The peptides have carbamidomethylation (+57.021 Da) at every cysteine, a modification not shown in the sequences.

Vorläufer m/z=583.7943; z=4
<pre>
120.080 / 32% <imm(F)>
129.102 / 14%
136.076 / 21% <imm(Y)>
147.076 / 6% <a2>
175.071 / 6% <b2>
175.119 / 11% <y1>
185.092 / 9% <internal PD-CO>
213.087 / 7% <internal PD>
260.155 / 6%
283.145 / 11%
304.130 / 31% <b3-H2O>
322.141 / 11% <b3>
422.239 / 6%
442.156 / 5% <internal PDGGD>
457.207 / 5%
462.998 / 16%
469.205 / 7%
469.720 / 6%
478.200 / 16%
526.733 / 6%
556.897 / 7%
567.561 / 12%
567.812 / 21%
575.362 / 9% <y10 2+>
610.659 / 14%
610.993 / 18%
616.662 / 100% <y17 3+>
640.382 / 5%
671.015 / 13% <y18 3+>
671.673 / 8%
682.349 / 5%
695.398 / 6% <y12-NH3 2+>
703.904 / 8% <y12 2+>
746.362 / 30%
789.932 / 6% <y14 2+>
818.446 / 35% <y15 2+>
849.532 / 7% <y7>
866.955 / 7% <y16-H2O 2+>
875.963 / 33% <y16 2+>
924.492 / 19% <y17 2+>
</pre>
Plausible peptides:
- SSFYPDGGDQETAKTGKFLKR (99%)
Theoretical neutral mass: 2331.1495 Da
Precursor error: -0.6 ppm
Explained intensity: 64%
Backbone bonds with an ion: 10 of 20
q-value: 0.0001
Protein: Bcl-2-associated transcription factor 1 (BCLAF1, Q9NYF8)
Residues: 319-339
Precursor neutral mass: 2331.148 Da

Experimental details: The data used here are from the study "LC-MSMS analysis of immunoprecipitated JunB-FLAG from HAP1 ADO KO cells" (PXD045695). Sample from Homo sapiens. Recorded for this sample: strain: HAP1; material: cells; genotype: ADO knockout, transfected with JUNB-FLAG plasmid; health: chronic myelogenous leukemia derived cell line; treatment: non-targeting control siRNA; dose: 25 nM siRNA; medium: IMDM; extract: JUNB-FLAG immunoprecipitation (Flag-Trap), Arg-C digest. Data were collected with HCD fragmentation on Orbitrap Eclipse.